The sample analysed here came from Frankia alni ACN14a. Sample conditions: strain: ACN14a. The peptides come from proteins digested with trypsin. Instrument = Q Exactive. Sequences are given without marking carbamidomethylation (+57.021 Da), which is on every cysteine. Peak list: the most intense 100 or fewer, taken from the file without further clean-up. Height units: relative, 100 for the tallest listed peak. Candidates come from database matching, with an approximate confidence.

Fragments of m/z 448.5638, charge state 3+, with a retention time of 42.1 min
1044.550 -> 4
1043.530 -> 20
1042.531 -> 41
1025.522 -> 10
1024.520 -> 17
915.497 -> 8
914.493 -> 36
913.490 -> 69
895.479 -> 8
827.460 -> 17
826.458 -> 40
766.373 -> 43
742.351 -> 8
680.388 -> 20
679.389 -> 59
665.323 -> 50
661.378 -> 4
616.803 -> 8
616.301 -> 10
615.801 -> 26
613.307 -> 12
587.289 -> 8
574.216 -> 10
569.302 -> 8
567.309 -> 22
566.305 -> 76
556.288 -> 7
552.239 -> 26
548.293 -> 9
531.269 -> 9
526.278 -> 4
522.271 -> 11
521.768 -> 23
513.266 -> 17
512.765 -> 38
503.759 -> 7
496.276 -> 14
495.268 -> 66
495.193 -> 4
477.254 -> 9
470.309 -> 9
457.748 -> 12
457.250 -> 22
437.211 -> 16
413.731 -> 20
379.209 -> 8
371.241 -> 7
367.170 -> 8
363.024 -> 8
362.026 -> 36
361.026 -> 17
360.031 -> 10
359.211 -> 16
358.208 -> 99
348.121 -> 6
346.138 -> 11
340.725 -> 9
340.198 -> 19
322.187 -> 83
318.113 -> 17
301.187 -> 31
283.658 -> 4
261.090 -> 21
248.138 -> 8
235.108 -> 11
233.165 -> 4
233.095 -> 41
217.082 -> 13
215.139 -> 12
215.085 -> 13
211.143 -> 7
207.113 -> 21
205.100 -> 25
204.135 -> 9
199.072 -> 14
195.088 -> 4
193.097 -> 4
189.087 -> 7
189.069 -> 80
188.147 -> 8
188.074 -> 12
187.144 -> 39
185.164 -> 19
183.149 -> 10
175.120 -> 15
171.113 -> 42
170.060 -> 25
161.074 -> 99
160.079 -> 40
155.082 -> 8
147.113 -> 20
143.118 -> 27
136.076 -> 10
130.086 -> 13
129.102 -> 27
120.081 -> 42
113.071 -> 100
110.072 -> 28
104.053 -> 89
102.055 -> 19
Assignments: y1 = 147.113, y2 = 204.135, y3 = 301.187, y4 = 358.208, y5 = 495.268, y5++ = 248.138, y6 = 566.305, y6++ = 283.658, y7 = 679.389, y7++ = 340.198, y8 = 826.458, y8++ = 413.731, y9 = 913.490, y9++ = 457.250, y10 = 1042.531, y10++ = 521.768, y11++ = 587.289, y12++ = 615.801, b2 = 171.113, y1-H2O = 129.102, y1-NH3 = 130.086, y9-H2O = 895.479, y10-H2O = 1024.520, y10-H2O++ = 512.765, a2 = 143.118, internal GP = 155.082, internal GM-CO = 161.074, internal GM = 189.069, internal ES-CO = 189.087, internal HG = 195.088, internal ES-H2O = 199.072, internal SF-CO = 207.113, internal ES = 217.082, internal ME-CO = 233.095, internal SF = 235.108, internal ME = 261.090, internal GME = 318.113, internal LAH = 322.187, internal MES = 348.121, internal LAHG = 379.209, internal MESF = 495.193, imm E = 102.055, imm M = 104.053, imm H = 110.072, imm F = 120.081, y4 13C = 359.211, y9++ 13C = 457.748, y5 13C = 496.276, y10-H2O++ 13C = 513.266, y10++ 13C = 522.271, y6 13C = 567.309, y12++ 13C = 616.301, y12++ 13C2 = 616.803, y7 13C = 680.388, y8 13C = 827.460, y9 13C = 914.493, y9 13C2 = 915.497, y10-H2O 13C = 1025.522, y10 13C = 1043.530
Proposed sequence: IGMESFLAHGPGK
Assignment confidence: secure, 99%
Runners-up: nothing close
Mass error: -0.6 ppm
Explained intensity: 71%
Protein: enoyl-CoA hydratase (echA, Q0RDG2)
Position in protein: 240-252
Species: Frankia alni
Observed mass: 1342.670 Da